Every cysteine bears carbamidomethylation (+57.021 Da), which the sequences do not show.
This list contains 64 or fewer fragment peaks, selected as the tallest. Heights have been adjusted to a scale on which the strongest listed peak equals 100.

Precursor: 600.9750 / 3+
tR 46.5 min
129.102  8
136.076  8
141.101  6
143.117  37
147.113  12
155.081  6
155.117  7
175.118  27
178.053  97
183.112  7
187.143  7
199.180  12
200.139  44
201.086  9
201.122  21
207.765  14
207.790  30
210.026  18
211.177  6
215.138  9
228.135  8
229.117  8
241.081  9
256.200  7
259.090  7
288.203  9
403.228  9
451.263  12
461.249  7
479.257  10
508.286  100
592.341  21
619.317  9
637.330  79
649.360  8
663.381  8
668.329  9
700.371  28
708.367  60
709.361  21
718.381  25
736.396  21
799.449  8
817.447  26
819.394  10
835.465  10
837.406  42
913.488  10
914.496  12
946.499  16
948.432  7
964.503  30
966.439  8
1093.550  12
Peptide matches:
- ELVHLGSVEEAEGYLR (0.99)
Mods: none; Molecular formula: C79H125N21O27; Calculated monoisotopic mass: 1799.9054 Da; Error: -1.2 ppm; Backbone bonds with an ion: 12 of 15; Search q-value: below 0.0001; Source protein: Trehalose-phosphatase/glycoside hydrolase (RAM_44495, A0A9R0UDW9); Residues whose order the peaks leave open: E1-H4
Explained peaks: 136.076 [immonium Y] | 175.118 [y1] | 201.086 [internal-EA] | 201.122 [internal-VE-28] | 215.138 [a2] | 229.117 [internal-VE] | 241.081 [internal-EE-18] | 259.090 [internal-EE] | 288.203 [y2] | 451.263 [y3] | 461.249 [b4-18] | 479.257 [b4] | 508.286 [y4] | 592.341 [b5] | 619.317 [y5-18] | 637.330 [y5] | 649.360 [b6] | 708.367 [y6] | 718.381 [b7-18] | 736.396 [b7] | 817.447 [b8-18] | 819.394 [y7-18] | 835.465 [b8] | 837.406 [y7] | 946.499 [b9-18] | 948.432 [y8-18] | 964.503 [b9] | 966.439 [y8] | 1093.550 [b10]

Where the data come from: The sample under study is from Amycolatopsis mediterranei S699. The sample: material: cells. Cleaved with trypsin. The mass spectrometer used for acquisition was Q Exactive.